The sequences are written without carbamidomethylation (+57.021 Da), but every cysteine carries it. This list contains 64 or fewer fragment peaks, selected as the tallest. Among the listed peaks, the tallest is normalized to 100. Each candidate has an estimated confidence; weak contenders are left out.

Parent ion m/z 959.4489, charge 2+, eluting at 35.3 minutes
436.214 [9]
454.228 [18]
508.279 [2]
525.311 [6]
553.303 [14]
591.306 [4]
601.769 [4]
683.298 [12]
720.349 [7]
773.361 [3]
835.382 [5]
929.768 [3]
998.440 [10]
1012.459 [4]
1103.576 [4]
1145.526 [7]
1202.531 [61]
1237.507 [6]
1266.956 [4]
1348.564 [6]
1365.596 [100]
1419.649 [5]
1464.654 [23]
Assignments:
591.306	y4
720.349	y5
835.382	y6
998.440	y7
1145.526	y8
1202.531	y9
601.769	y9^2
1365.596	y10
683.298	y10^2
1464.654	y11
454.228	b4
553.303	b5
1348.564	y10-NH3
436.214	b4-H2O
Top candidate: [Gln->pyro-Glu]-QLTQVYGFYDECQRK
Confidence: firm
Formula: C85H124N22O27S | Theoretical neutral mass: 1916.8727 Da | Explained intensity: 88% | Bonds covered: 8 of 14 | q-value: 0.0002 | Measured neutral mass: 1916.883 Da | Order not fixed by the main ion series: Q1-Q4, C12-K15

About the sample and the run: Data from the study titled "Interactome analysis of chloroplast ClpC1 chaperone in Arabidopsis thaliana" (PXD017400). This one is from Arabidopsis thaliana. Experimental condition: material: rosette leaf, StrepTactin affinity eluate. The protease here was trypsin. Instrument of acquisition: Q Exactive.